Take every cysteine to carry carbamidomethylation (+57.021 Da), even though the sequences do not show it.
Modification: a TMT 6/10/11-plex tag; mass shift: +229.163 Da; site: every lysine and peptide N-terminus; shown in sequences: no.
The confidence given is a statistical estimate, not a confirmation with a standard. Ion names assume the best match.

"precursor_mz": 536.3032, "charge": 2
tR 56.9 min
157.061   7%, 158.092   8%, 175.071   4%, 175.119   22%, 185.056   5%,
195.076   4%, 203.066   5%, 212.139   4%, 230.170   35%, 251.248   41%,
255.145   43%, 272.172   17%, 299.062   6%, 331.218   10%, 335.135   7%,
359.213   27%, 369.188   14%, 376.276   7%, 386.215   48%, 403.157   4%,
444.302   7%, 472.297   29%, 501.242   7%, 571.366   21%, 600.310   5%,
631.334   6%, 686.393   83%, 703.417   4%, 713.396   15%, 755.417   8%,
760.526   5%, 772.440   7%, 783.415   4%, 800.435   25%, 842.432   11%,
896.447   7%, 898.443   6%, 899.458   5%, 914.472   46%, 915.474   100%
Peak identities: 175.119 -> y1+, 272.172 -> y2+, 386.215 -> y3+, 501.242 -> y4+, 600.310 -> y5+, 713.396 -> y6+, 359.213 -> b1+, 472.297 -> b2+, 571.366 -> b3+, 686.393 -> b4+, 800.435 -> b5+, 158.092 -> y1-NH3+, 255.145 -> y2-NH3+, 369.188 -> y3-NH3+, 783.415 -> b5-NH3+, 331.218 -> a1+, 444.302 -> a2+, 772.440 -> a5+, 230.170 -> whole tag
Proposed sequence: ELVDNPR
Certainty: 0.99
Modified residues: only the fixed ones; Calculated monoisotopic mass: 1070.5923 Da; Error: -0.4 ppm; Protein match: Uncharacterized protein (MGAL_10B072789, A0A8B6E2R8); Location: 288-294; Protein's organism: Mytilus galloprovincialis; Precursor neutral mass: 1070.592 Da; Order taken from the database: none

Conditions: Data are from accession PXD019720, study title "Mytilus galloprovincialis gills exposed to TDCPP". Species sampled: Mytilus galloprovincialis. Proteolysis: trypsin. Instrument = LTQ Orbitrap Elite.